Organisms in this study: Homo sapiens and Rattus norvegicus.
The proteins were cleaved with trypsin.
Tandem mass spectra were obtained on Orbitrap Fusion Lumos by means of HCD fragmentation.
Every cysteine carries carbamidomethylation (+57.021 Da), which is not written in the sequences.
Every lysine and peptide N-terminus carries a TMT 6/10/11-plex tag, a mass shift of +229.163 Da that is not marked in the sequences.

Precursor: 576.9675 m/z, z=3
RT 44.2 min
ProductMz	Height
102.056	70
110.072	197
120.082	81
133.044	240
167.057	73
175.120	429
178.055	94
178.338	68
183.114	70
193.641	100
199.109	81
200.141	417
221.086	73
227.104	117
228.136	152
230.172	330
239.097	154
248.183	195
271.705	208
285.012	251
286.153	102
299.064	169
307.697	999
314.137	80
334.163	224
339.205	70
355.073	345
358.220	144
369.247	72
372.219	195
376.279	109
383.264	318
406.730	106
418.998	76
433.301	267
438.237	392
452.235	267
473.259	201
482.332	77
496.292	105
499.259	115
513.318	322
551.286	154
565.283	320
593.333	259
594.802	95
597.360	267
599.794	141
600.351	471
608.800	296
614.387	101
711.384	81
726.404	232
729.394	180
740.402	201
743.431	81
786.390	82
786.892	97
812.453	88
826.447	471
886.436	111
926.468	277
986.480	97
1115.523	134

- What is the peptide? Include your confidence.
  1. RLDQ[Deamidated]CPESPLQR (near certain)

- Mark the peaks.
  102.06 Imm-E, 133.04 Imm-C(cam), 175.12 y1, 193.64 b1^2, 199.11 internal-PE-CO, 227.10 internal-PE, 230.17 intact tag, 286.15 y2-NH3, 307.70 b3^2, 314.14 internal-PES, 339.21 internal-PLQ, 372.22 b4^2, 452.24 b5^2, 482.33 b2-NH3, 496.29 y4-NH3, 513.32 y4, 565.28 b7^2, 597.36 b3-NH3, 599.79 b8-H2O^2, 600.35 y5, 608.80 b8^2, 614.39 b3, 711.38 y6-H2O, 726.40 b4-NH3, 729.39 y6, 743.43 b4, 826.45 y7, 886.44 b5-NH3, 986.48 y8, 1115.52 y9

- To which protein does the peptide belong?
  Keratinocyte proline-rich protein (KPRP, Q5T749, Homo sapiens), residues 387 to 398.

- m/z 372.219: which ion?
  For m/z 372.219, the assignment is b4^2: the first 4 residues (RLDQ), charge 2+.

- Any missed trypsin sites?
  Total missed: 1 (after R1).